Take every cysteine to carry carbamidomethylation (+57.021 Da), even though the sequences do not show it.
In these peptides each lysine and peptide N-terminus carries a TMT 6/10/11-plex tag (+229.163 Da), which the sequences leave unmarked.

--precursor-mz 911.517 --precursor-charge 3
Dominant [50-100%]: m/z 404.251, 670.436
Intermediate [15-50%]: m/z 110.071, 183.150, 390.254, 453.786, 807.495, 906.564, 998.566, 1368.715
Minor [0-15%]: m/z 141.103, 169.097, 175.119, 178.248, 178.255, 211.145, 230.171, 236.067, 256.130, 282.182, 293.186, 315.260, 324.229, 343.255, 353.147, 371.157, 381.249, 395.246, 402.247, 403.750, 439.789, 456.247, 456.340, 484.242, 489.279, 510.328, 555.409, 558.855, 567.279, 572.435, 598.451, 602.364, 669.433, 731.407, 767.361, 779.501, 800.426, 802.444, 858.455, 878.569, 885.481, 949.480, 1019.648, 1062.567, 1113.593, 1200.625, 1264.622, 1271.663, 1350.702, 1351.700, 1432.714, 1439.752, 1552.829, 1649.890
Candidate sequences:
1. LLVDHVLPLAPASDLM[Oxidation]AEISQVR (confidence 50%)
2. LLVDHVLPLAPASDLM[Oxidation]AELSQVR (confidence 50%)
These differ only by I and L, which have the same mass.
Observed mass: 2731.529 Da
Interpreted peaks, taking the likeliest candidate:
y1 +R 175.119
y3 +QV 402.247
y4 +S 489.279
y5 +I 602.364
y6 +E 731.407
y7 +A 802.444
y8 +M[Oxidation] 949.480
y9 +L 1062.567
y11 +SD 1264.622
y13 +PA 1432.714
b1 +L 343.255
b2 +L 456.340
b3 +V 555.409
b4 +D 670.436
b5 +H 807.495
b5^2+ 404.251
b6 +V 906.564
b6^2+ 453.786
b7 +L 1019.648
b7^2+ 510.328
b8^2+ +P 558.855
y8-CH4SO 885.481
y9-CH4SO 998.566
y10-CH4SO 1113.593
y11-CH4SO 1200.625
y12-CH4SO 1271.663
y13-CH4SO 1368.715
y14-CH4SO 1439.752
y15-CH4SO 1552.829
y16-CH4SO 1649.890
b5-H2O^2+ 395.246
a1 315.260
a5 779.501
a6 878.569
internal-AP-CO 141.103
internal-AP 169.097
internal-LP-CO 183.150
internal-LP 211.145
internal-PAS 256.130
internal-PLA 282.182
internal-LPL 324.229
internal-PASD 371.157
internal-PASDL 484.242
H immonium 110.071
intact tag 230.171

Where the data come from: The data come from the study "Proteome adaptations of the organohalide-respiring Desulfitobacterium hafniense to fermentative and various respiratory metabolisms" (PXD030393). Organism: Desulfitobacterium hafniense DCB-2. Sample conditions: strain: DCB-2; material: cells; extract: OFF-Gel peptide fraction; fraction: 02. Digestion was done with trypsin. Fragmentation by HCD; spectra measured on Orbitrap Fusion Lumos.